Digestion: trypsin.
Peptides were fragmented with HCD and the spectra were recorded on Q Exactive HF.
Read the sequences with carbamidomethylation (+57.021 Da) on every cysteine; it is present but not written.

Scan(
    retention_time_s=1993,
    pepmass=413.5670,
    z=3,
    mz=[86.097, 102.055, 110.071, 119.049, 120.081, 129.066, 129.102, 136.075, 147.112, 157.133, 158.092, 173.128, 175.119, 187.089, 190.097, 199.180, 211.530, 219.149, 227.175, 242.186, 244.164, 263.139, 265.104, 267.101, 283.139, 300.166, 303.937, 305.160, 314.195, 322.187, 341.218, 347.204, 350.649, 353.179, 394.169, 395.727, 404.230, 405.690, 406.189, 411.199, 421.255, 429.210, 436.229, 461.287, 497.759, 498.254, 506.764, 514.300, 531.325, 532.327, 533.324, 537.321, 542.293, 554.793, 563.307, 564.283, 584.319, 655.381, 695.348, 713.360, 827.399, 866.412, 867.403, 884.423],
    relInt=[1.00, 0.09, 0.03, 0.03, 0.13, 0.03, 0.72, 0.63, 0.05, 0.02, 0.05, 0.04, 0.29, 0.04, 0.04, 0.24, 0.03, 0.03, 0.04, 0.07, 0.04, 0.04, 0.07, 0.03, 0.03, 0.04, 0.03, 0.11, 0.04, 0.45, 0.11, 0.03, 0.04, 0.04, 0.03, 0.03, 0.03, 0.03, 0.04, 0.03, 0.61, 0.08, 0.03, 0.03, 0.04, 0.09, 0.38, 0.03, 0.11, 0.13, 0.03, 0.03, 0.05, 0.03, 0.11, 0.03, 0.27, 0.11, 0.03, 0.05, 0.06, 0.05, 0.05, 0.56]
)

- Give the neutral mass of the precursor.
  It is 1237.679 Da, since (m/z − 1.00728) × 3 gives that value.

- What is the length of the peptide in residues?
  A total of 10 residues.

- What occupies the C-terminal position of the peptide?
  Arginine [R].

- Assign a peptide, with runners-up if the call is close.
  1. IIKGNEYVFR, probability 0.99

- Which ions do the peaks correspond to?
  86.097 -> L/I immonium; 102.055 -> E immonium; 120.081 -> F immonium; 136.075 -> Y immonium; 158.092 -> y1-NH3; 175.119 -> y1; 199.180 -> a2; 227.175 -> b2; 242.186 -> int(IK); 263.139 -> int(YV); 300.166 -> int(KGN); 305.160 -> y2-NH3; 322.187 -> y2; 404.230 -> y3-NH3; 405.690 -> y6-NH3^2; 421.255 -> y3; 429.210 -> int(KGNE); 497.759 -> y8-H2O^2; 498.254 -> y8-NH3^2; 506.764 -> y8^2; 554.793 -> y9-NH3^2; 563.307 -> y9^2; 584.319 -> y4; 655.381 -> b6; 695.348 -> y5-H2O; 713.360 -> y5; 827.399 -> y6; 866.412 -> y7-H2O; 867.403 -> y7-NH3; 884.423 -> y7

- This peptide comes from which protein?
  Titin (Ttn, A2ASS6), residues 28819 to 28828.

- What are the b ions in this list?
  b2 and b6.